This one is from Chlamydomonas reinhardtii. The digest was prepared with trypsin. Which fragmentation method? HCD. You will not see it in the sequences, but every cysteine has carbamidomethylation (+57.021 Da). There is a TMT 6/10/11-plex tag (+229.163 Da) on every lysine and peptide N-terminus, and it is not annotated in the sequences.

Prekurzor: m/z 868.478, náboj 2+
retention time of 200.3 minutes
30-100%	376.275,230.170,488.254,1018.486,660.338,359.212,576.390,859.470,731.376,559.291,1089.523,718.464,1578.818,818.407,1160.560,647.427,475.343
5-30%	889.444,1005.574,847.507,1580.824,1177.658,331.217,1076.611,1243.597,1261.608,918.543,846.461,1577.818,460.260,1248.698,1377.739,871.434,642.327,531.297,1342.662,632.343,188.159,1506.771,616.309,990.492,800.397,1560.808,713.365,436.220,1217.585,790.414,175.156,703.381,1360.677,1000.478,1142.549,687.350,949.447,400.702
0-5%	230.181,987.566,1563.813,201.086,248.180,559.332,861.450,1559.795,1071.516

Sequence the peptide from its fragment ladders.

For the precursor at m/z 868.478 in charge state 2+, the neutral mass is 1734.941 Da.

y series, C-terminal residue first, counted from water plus a proton (19.018):
y1 376.275: +357.257 = K(+229.16)
y2 475.343: +99.068 = V
y3 576.390: +101.047 = T
y4 647.427: +71.037 = A
y5 718.464: +71.037 = A
y6 847.507: +129.043 = E
y7 918.543: +71.036 = A
y8 1005.574: +87.031 = S
y9 1076.611: +71.037 = A
y10 1177.658: +101.047 = T
y11 1248.698: +71.040 = A
y12 1377.739: +129.041 = E
The last y ion falls 358.21 short of MH+, which corresponds to E with the terminal +229.16

b series, N-terminal end first, starting from the mass of a proton (1.007):
b1 359.212: +358.205 = E with the terminal +229.16
b2 488.254: +129.042 = E
b3 559.291: +71.037 = A
b4 660.338: +101.047 = T
b5 731.376: +71.038 = A
b6 818.407: +87.031 = S
b7 889.444: +71.037 = A
b8 1018.486: +129.042 = E
b9 1089.523: +71.037 = A
b10 1160.560: +71.037 = A
b11 1261.608: +101.048 = T
b12 1360.677: +99.069 = V
Final b -> MH+ less water: 357.26 = K(+229.16)

Peptide: EEATASAEAATVK | calculated mass: 1734.941 Da.

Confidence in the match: confident
Fragment matches:
- 201.086: internal EA
- 230.170: cleaved tag
- 331.217: a1
- 359.212: b1
- 376.275: y1
- 460.260: a2
- 475.343: y2
- 488.254: b2
- 531.297: a3
- 559.291: b3
- 576.390: y3
- 632.343: a4
- 642.327: b4-18
- 647.427: y4
- 660.338: b4
- 703.381: a5
- 713.365: b5-18
- 718.464: y5
- 731.376: b5
- 790.414: a6
- 800.397: b6-18
- 818.407: b6
- 847.507: y6
- 859.470: p-18^2+
- 861.450: a7
- 871.434: b7-18
- 889.444: b7
- 918.543: y7
- 987.566: y8-18
- 990.492: a8
- 1000.478: b8-18
- 1005.574: y8
- 1018.486: b8
- 1071.516: b9-18
- 1076.611: y9
- 1089.523: b9
- 1142.549: b10-18
- 1160.560: b10
- 1177.658: y10
- 1243.597: b11-18
- 1248.698: y11
- 1261.608: b11
- 1342.662: b12-18
- 1360.677: b12
- 1377.739: y12